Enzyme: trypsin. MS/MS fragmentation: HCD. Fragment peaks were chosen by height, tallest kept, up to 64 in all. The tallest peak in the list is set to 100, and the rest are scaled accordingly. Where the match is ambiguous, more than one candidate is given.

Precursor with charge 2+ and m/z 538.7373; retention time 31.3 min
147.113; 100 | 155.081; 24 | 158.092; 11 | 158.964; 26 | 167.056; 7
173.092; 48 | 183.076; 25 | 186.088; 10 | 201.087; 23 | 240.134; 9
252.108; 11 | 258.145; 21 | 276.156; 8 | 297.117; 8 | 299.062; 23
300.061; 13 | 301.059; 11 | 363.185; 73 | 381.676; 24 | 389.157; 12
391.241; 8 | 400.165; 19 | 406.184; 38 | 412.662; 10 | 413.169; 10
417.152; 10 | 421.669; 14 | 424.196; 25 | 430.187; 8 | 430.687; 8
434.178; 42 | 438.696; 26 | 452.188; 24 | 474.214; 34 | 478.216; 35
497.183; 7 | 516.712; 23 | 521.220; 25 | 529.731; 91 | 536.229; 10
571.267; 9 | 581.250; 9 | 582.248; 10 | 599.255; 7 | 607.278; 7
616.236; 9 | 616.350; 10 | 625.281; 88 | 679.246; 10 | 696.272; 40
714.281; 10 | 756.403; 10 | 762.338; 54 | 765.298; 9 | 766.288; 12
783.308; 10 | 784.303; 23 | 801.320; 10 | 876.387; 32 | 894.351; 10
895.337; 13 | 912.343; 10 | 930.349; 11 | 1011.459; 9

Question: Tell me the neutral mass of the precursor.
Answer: 1075.460 Da, from (m/z − 1.00728) × 2.

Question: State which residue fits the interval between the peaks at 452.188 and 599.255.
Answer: Observed 147.067, residue mass 147.068, matched to phenylalanine (F).

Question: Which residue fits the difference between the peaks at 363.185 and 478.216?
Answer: The separation is 115.031, consistent with aspartate (D) at residue mass 115.027.

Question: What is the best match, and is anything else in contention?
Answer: EANHFDSEK (0.99)

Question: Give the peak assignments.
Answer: {"y1": 147.113, "int. AN-CO": 158.092, "a2": 173.092, "b2-H2O": 183.076, "int. AN": 186.088, "b2": 201.087, "int. NH": 252.108, "y2-H2O": 258.145, "y2": 276.156, "b3-H2O": 297.117, "y3": 363.185, "y6^2": 381.676, "a4": 424.196, "y7-NH3^2": 430.187, "y7-NH3^2 13C": 430.687, "b4-H2O": 434.178, "y7^2": 438.696, "b4": 452.188, "y8^2": 474.214, "y4": 478.216, "precursor-H2O^2": 529.731, "b5-H2O": 581.250, "b5": 599.255, "y5-H2O": 607.278, "y5": 625.281, "b6-H2O": 696.272, "b6": 714.281, "y6": 762.338, "b7-H2O": 783.308, "b7-NH3": 784.303, "b7": 801.320, "y7": 876.387, "b8-H2O": 912.343, "b8": 930.349}